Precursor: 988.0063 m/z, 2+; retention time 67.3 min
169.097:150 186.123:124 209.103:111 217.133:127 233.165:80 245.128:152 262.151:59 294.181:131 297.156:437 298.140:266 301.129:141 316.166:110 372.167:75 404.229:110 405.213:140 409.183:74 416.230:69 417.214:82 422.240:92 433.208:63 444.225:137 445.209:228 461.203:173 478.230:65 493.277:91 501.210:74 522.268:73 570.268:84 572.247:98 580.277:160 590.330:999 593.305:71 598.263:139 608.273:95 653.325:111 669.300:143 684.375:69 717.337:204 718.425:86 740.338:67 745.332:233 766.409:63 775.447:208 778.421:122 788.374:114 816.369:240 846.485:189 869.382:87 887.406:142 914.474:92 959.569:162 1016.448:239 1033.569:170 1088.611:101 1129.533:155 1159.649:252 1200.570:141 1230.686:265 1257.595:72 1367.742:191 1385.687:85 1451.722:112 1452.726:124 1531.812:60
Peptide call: FPAEYHAAELAGKPAQFK [near certain]
Monoisotopic mass: 1973.9999 Da | Precursor error: -1.0 ppm | Intensity explained: 83% | Protein match: Trigger factor (tig, Q8R5Z2) | Measured neutral mass: 1973.998 Da
Fragment assignments: 169.097 (int. PA), 186.123 (int. GK), 209.103 (int. HA), 217.133 (a2), 245.128 (b2), 294.181 (y2), 297.156 (int. PAQ), 298.140 (int. PAE), 301.129 (int. YH), 316.166 (b3), 372.167 (int. YHA), 404.229 (y3-H2O), 405.213 (y3-NH3), 409.183 (int. HAAE), 417.214 (a4), 422.240 (y3), 444.225 (int. PAQF), 445.209 (b4), 461.203 (int. PAEY), 493.277 (y4), 501.210 (int. AEYH), 580.277 (a5), 590.330 (y5), 598.263 (int. PAEYH), 608.273 (b5), 669.300 (int. PAEYHA), 684.375 (y13++), 717.337 (a6), 718.425 (y6), 745.332 (b6), 775.447 (y7), 788.374 (a7), 816.369 (b7), 846.485 (y8), 887.406 (b8), 914.474 (y17++), 959.569 (y9), 1016.448 (b9), 1088.611 (y10), 1129.533 (b10), 1159.649 (y11), 1200.570 (b11), 1230.686 (y12), 1257.595 (b12), 1367.742 (y13), 1385.687 (b13)

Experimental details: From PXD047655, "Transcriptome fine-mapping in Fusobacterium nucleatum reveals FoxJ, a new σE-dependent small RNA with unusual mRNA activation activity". This one is from Fusobacterium nucleatum subsp. nucleatum ATCC 23726. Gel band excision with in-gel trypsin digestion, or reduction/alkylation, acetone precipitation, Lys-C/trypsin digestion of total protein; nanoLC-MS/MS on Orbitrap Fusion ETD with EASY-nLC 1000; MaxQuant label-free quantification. Recorded for this sample: strain: ATCC 23726; material: cells; genome: NZ_CP028109.1. Peptides were produced with trypsin as the protease. Instrument and fragmentation method: Orbitrap Fusion, HCD.